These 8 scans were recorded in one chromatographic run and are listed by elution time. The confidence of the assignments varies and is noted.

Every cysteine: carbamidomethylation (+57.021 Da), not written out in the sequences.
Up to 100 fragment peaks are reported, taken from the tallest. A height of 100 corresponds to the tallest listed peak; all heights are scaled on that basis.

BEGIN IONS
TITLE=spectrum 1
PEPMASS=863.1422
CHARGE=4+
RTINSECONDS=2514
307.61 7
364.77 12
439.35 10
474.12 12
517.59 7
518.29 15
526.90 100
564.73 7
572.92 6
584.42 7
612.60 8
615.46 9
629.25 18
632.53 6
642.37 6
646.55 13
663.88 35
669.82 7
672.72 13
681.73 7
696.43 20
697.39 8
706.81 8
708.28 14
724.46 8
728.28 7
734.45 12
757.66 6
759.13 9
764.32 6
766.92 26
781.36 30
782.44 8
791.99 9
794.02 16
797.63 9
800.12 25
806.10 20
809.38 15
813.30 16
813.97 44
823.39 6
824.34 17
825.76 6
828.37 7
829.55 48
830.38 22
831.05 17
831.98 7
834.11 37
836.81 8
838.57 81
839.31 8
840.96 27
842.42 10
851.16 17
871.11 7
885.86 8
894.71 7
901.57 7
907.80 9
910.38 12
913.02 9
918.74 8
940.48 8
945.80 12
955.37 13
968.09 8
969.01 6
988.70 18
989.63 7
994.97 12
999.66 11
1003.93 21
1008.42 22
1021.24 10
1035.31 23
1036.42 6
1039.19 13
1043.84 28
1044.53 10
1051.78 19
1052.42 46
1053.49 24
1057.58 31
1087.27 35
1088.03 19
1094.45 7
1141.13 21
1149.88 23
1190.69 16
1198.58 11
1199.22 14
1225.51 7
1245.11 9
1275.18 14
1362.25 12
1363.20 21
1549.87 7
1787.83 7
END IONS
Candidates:
1. AQSTNQTQTDSLS(+79.97)PSPNPVS(+79.97)PVPLNNPTSGPR via the M+1 peak: 15%
2. AQSTNQTQTDSLSPS(+79.97)PNPVS(+79.97)PVPLNNPTSGPR via the M+1 peak: 15%
3. AQS(+79.97)TNQTQTDSLSPSPNPVS(+79.97)PVPLNNPTSGPR via the M+1 peak: 15%
4. AQSTNQTQTDS(+79.97)LSPSPNPVS(+79.97)PVPLNNPTSGPR via the M+1 peak: 10%
5. anything else: 45%
Positional isomers that this scan does not fully resolve.
Observed mass: 3448.540 Da (M+1 peak)
What each peak is for the leading candidate: y6(2+) = 307.61 | y7 = 728.28 | y7(2+) = 364.77 | y8 = 842.42 | y10 = 1052.42 | y10(2+) = 526.90 | y19(2+) = 1003.93 | y20(2+) = 1087.27 | y23(2+) = 1245.11 | b18(2+) = 968.09 | b22(2+) = 1199.22 | y8-18 = 824.34 | b10-18 = 1057.58 | b16-98(2+) = 813.30 | b17-18(2+) = 910.38 | b23-98(2+) = 1198.58 | y9 or y18(2+) = 955.37 | b21(2+) or b22-98(2+) = 1149.88 | precursor-98(4+) = 838.57 | y10 isotope = 1053.49

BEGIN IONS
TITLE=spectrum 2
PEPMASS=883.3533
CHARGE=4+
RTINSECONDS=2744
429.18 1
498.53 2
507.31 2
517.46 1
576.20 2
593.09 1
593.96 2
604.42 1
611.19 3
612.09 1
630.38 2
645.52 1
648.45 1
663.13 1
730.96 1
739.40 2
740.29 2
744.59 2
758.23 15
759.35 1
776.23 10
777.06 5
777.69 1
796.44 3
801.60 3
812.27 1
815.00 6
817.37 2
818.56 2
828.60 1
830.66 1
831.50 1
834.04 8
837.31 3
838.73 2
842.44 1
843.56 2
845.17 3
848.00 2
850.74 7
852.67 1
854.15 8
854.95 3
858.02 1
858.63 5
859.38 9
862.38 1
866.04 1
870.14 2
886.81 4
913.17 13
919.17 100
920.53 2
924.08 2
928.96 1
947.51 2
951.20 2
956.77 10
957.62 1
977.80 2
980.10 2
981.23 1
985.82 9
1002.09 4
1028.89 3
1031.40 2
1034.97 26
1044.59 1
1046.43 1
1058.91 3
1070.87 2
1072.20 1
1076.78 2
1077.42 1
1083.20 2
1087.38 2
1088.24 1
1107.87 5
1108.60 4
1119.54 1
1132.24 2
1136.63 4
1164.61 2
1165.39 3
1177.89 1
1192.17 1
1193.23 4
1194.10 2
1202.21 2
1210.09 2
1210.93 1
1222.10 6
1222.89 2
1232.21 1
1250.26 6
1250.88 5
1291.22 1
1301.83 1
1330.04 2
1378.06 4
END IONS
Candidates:
1. AAQSAFSIPSAGGGGGPYGS(+79.97)QDS(+79.97)VHSS(+79.97)PEDSVGAR: 35%
2. AAQSAFSIPSAGGGGGPYGS(+79.97)QDSVHSS(+79.97)PEDS(+79.97)VGAR: 15%
3. AAQSAFSIPSAGGGGGPYGS(+79.97)QDSVHS(+79.97)S(+79.97)PEDSVGAR: 15%
4. AAQSAFSIPSAGGGGGPYGS(+79.97)QDS(+79.97)VHS(+79.97)SPEDSVGAR: 5%
5. anything else: 30%
Positional isomers that this scan does not fully resolve.
Observed mass: 3529.384 Da
What each peak is for the leading candidate: y17(2+) = 977.80 | y19(2+) = 1107.87 | y20(2+) = 1136.63 | y23(2+) = 1222.10 | y27(2+) = 1378.06 | y27(3+) = 919.17 | y28(3+) = 956.77 | y29(3+) = 985.82 | y30(3+) = 1034.97 | b6 = 576.20 | b8 = 776.23 | b11 = 1031.40 | y19-98(2+) = 1058.91 | y26-98(3+) = 854.15 | y27-18(3+) = 913.17 | y20(3+) or b8-18 = 758.23 | b8 isotope = 777.06

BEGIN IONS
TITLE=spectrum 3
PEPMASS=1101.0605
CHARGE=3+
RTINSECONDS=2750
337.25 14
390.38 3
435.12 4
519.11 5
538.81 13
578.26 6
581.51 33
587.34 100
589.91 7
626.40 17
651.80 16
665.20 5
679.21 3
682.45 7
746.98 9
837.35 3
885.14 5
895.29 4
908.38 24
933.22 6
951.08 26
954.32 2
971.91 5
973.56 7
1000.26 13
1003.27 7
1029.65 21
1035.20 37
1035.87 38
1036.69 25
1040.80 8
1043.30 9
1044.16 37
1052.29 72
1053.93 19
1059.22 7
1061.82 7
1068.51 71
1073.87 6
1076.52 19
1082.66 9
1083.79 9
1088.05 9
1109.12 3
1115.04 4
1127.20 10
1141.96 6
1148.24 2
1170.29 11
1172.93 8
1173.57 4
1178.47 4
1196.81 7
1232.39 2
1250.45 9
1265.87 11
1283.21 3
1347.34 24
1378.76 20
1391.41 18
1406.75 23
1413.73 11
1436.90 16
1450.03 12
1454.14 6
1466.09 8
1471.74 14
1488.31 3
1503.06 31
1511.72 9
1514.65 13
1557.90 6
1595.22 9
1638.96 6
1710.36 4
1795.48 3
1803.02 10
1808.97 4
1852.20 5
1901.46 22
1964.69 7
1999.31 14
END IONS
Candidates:
1. NY(+79.97)AGEEEEEGS(+79.97)GS(+79.97)SEGFEPPAADGQFSGAR: 40%
2. NY(+79.97)AGEEEEEGS(+79.97)GSS(+79.97)EGFEPPAADGQFSGAR: 30%
3. NY(+79.97)AGEEEEEGSGS(+79.97)S(+79.97)EGFEPPAADGQFSGAR: 5%
4. NYAGEEEEEGS(+79.97)GS(+79.97)S(+79.97)EGFEPPAADGQFSGAR: 5%
5. anything else: 20%
Positional isomers that this scan does not fully resolve.
Observed mass: 3300.160 Da
What each peak is for the leading candidate: y4 = 390.38 | y6 = 665.20 | y8 = 837.35 | y9 = 908.38 | y11 = 1076.52 | y11(2+) = 538.81 | y12 = 1173.57 | y12(2+) = 587.34 | y13(2+) = 651.80 | y27(2+) = 1436.90 | b15 = 1795.48 | b17 = 1999.31 | b17(2+) = 1000.26 | y5-18 = 519.11 | b10-18 = 1170.29 | b17-98 = 1901.46 | b17-98(2+) = 951.08 | precursor-98(3+) = 1068.51

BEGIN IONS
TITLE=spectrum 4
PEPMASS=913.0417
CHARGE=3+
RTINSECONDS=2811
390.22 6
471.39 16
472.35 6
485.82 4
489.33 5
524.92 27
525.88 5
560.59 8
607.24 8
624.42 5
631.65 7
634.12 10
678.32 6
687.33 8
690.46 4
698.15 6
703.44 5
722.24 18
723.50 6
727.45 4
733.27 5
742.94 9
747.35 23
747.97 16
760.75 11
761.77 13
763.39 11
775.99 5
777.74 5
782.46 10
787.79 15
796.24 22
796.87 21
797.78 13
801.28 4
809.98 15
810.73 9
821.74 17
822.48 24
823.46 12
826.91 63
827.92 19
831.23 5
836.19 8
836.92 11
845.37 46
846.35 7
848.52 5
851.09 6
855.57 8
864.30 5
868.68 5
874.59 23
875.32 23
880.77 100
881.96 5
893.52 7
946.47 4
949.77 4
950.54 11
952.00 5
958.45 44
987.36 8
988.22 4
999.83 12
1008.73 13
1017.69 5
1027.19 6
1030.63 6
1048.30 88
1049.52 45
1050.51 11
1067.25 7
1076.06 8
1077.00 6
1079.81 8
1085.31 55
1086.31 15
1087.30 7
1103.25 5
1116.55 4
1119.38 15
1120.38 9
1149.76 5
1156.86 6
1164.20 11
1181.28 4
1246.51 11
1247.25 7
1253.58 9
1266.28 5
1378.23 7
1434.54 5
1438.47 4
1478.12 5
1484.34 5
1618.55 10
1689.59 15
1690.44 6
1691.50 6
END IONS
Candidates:
1. SRS(+79.97)PVDS(+79.97)PVPASMFAPEPSS(+79.97)PGAAR: 75%
2. SRS(+79.97)PVDS(+79.97)PVPASMFAPEPS(+79.97)SPGAAR: 5%
3. S(+79.97)RSPVDS(+79.97)PVPASMFAPEPSS(+79.97)PGAAR: 5%
Positional isomers that this scan does not fully resolve.
Observed mass: 2736.103 Da
What each peak is for the leading candidate: y10 = 1048.30 | y10(2+) = 524.92 | y11 = 1119.38 | y12(2+) = 634.12 | y14(2+) = 742.94 | y16(2+) = 826.91 | y19(2+) = 1008.73 | y22(2+) = 1164.20 | b5 = 607.24 | b6 = 722.24 | b9 = 1085.31 | b14 = 1618.55 | b14(2+) = 809.98 | b15 = 1689.59 | b15(2+) = 845.37 | b17(2+) = 958.45 | b23(2+) = 1246.51 | b9-98 = 987.36 | b9-18 = 1067.25 | b13-98(2+) = 687.33 | b14-98(2+) = 760.75 | b15-98(2+) = 796.24 | y19-17(2+) or y19-18(2+) = 999.83 | precursor-98(3+) = 880.77 | b9-98 isotope = 988.22 | b9 isotope = 1086.31 | y11 isotope = 1120.38 | b15 isotope = 1690.44

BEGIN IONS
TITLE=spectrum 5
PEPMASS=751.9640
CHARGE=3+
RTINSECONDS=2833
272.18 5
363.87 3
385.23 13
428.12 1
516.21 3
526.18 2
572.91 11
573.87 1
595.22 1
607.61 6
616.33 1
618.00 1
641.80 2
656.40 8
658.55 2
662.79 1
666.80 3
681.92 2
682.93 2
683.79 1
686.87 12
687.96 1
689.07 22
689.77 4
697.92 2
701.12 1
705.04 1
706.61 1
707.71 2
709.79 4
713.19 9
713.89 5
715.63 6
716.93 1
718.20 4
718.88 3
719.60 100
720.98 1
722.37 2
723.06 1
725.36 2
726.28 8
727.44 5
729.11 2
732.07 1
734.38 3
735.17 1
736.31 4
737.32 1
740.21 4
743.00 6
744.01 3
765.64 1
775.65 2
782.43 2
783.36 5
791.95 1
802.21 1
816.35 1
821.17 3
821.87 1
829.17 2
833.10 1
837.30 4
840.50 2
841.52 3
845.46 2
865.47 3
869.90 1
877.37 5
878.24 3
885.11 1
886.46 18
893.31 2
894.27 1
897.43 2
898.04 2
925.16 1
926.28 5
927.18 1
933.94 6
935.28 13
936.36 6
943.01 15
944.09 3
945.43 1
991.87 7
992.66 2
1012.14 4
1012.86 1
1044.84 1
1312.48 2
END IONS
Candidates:
1. RS(+79.97)SDSGLCS(+79.97)PPGS(+79.97)PLMLPR: 45%
2. RSS(+79.97)DSGLCS(+79.97)PPGS(+79.97)PLMLPR: 40%
3. RSSDS(+79.97)GLCS(+79.97)PPGS(+79.97)PLMLPR: 5%
Positional isomers that this scan does not fully resolve.
Observed mass: 2252.870 Da
What each peak is for the leading candidate: y2 = 272.18 | y3 = 385.23 | y4 = 516.21 | y6 = 726.28 | y6(2+) = 363.87 | y10(2+) = 572.91 | y11(2+) = 656.40 | y12(2+) = 736.31 | b4 = 526.18 | b7 = 783.36 | b16(2+) = 935.28 | b13-98(2+) = 715.63 | b16-98(2+) = 886.46 | b17-98(2+) = 943.01 | precursor-98(3+) = 719.60

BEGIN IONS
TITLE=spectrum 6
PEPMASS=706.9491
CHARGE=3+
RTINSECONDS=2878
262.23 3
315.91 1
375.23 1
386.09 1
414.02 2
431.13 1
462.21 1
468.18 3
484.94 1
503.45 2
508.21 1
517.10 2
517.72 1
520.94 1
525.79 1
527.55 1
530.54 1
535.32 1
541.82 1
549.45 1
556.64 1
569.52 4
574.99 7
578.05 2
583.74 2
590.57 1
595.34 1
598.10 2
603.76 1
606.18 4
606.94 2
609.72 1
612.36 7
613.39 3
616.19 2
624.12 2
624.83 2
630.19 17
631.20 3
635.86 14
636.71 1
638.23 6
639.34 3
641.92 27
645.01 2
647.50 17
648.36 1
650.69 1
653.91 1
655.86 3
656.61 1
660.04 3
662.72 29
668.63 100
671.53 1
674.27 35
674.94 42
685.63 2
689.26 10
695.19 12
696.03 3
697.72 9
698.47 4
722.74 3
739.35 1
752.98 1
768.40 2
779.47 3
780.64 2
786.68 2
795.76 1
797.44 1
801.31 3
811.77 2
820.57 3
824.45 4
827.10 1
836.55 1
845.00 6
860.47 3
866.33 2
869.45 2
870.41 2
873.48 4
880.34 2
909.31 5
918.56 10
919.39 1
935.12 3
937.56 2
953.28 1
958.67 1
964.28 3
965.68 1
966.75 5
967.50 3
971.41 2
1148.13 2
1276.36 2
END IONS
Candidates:
1. WPFS(+79.97)GKTSPSS(+79.97)S(+79.97)PASLSR: 25%
2. WPFSGKTS(+79.97)PSS(+79.97)S(+79.97)PASLSR: 15%
3. WPFS(+79.97)GKTS(+79.97)PSSS(+79.97)PASLSR: 10%
4. WPFS(+79.97)GKTSPS(+79.97)SS(+79.97)PASLSR: 10%
5. anything else: 40%
Positional isomers that this scan does not fully resolve.
Observed mass: 2117.825 Da
What each peak is for the leading candidate: y2 = 262.23 | y6 = 630.19 | y8 = 964.28 | y10(2+) = 574.99 | y12(2+) = 668.63 | y15(2+) = 845.00 | y16(2+) = 918.56 | y16-98(2+) = 869.45 | b8-98 = 873.48 | precursor-98(3+) = 674.27 | y6 isotope = 631.20

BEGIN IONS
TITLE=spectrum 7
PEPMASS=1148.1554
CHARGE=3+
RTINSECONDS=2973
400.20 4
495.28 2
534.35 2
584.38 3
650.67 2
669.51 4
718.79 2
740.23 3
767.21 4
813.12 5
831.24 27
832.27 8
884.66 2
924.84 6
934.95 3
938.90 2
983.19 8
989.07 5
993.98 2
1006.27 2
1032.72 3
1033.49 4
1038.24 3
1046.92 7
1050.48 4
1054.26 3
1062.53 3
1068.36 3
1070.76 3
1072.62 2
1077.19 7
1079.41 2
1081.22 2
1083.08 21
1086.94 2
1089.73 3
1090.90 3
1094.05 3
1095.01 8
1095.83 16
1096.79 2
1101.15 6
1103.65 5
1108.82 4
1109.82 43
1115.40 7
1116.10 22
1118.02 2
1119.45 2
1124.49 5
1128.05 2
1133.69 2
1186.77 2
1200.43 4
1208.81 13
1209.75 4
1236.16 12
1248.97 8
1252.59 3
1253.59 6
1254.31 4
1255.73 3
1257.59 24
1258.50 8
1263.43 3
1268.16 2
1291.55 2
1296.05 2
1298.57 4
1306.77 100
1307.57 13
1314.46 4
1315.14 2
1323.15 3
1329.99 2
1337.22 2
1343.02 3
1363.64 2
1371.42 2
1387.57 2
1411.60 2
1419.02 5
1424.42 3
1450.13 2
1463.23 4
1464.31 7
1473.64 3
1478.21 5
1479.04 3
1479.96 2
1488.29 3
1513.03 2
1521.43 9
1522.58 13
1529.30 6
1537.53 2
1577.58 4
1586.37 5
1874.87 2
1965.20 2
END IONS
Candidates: no confident match
Observed mass: 3441.444 Da

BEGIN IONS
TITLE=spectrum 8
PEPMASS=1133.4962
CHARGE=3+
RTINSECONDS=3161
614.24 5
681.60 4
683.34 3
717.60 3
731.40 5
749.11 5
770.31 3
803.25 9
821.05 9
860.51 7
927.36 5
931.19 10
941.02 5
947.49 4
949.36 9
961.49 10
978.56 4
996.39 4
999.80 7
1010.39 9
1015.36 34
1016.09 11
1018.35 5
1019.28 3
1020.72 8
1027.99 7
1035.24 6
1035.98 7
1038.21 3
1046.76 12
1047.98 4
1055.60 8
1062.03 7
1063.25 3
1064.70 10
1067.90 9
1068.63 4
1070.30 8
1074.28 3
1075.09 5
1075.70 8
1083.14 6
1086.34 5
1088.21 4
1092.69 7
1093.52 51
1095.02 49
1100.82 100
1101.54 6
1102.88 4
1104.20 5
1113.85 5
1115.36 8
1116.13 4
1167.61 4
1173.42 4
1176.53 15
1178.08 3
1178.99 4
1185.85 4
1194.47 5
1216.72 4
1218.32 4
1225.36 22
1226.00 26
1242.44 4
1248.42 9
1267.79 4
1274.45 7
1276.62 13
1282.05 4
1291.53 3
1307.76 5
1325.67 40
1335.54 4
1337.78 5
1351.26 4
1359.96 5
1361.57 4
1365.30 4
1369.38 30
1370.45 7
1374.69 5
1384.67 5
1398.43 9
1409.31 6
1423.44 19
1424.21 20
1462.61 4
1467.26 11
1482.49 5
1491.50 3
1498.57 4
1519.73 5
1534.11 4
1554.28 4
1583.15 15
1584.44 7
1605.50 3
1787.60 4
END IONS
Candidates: no reliable match
Observed mass: 3397.467 Da

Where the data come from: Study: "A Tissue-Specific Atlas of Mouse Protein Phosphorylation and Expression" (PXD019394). The sample is from Mus musculus. Part of a tissue atlas of mouse protein expression and phosphorylation across nine tissues. These runs hold brain protein expression profiled by GeLC-MS, with 12 gel slices, and testis phosphoproteome profiled by SCX fractionation and IMAC enrichment, with 12 fractions each injected twice. Recorded for this sample: run type: fraction series; material: testis; extract: phosphopeptides, SCX-IMAC enrichment; fraction: 2. Digestion protease: trypsin. Instrument used: LTQ Orbitrap. Fragmentation used: CID. Fragments were measured at unit resolution, so match them within 0.5 m/z.